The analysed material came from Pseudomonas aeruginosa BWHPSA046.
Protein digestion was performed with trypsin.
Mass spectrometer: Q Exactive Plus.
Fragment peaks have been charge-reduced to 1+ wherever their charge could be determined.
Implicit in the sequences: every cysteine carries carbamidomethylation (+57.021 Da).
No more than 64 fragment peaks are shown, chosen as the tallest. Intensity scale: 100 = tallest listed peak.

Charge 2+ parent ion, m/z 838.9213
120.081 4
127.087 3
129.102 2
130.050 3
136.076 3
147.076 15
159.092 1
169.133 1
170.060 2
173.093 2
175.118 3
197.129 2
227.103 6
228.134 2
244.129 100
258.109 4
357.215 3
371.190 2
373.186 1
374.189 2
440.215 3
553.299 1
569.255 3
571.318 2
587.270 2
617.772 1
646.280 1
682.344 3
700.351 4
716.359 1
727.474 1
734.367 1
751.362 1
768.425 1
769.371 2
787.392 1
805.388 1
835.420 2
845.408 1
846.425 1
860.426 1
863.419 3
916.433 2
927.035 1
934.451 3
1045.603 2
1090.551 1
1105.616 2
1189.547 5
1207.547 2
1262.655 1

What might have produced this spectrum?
{"ETVQELYAGESLLPQ": "99%"}

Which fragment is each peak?
147.076 is y1 +Q | 244.129 is y2 +P | 357.215 is y3 +L | 587.270 is b5 | 700.351 is b6 +L | 863.419 is b7 +Y | 934.451 is b8 +A | 1207.547 is b11 +GES | 130.050 is y1-17 | 227.103 is y2-17 | 440.215 is b4-18 | 569.255 is b5-18 | 682.344 is b6-18 | 845.408 is b7-18 | 916.433 is b8-18 | 1189.547 is b11-18 | 835.420 is a7 | 228.134 is VQ internal | 258.109 is QE internal | 371.190 is QEL internal | 136.076 is Y immonium

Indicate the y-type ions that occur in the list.
y1, y2 and y3.

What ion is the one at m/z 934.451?
The peak at m/z 934.451 is the ion b8, which here means the first 8 residues (ETVQELYA), charge 1+.